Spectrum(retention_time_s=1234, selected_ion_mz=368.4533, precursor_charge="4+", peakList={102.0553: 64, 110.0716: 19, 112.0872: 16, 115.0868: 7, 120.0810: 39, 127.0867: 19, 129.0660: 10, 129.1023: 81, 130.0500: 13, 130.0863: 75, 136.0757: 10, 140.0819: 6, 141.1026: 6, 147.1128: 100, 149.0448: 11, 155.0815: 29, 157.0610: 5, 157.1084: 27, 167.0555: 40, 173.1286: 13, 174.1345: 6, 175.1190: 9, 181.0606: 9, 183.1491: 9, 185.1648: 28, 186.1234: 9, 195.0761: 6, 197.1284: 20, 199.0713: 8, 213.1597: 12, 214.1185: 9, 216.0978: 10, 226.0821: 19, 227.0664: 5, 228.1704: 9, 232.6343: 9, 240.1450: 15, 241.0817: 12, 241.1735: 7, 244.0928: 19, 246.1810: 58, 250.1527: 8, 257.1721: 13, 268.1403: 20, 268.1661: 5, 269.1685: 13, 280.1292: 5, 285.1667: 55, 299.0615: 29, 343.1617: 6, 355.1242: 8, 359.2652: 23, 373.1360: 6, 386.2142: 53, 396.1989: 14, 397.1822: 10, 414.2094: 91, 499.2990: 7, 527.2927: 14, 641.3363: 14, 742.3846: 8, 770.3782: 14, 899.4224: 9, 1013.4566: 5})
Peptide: RQEINEENVIVK
Match probability: 0.99
Other possibilities: none
Elemental formula: C62H107N19O22
Error: +0.2 ppm
Bonds covered: 10 of 11
Residues whose order the peaks leave open: R1-Q2
Fragment assignments:
102.0553 → Imm-E
112.0872 → Imm-R-17
129.1023 → y1-18
130.0863 → y1-17
147.1128 → y1
185.1648 → internal VI-28
186.1234 → internal NV-28
213.1597 → internal VI
214.1185 → internal NV
216.0978 → internal NE-28
226.0821 → internal NE-18
228.1704 → y2-18
244.0928 → internal NE
246.1810 → y2
257.1721 → a2
268.1403 → b2-17
285.1667 → b2
343.1617 → internal ENV
355.1242 → internal NEE-18
359.2652 → y3
373.1360 → internal NEE
386.2142 → a3
396.1989 → b3-18
397.1822 → b3-17
414.2094 → b3
499.2990 → a4
527.2927 → b4
641.3363 → b5
742.3846 → a6
770.3782 → b6
899.4224 → b7
1013.4566 → b8

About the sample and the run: For digestion, trypsin was used. Fragmentation used: HCD.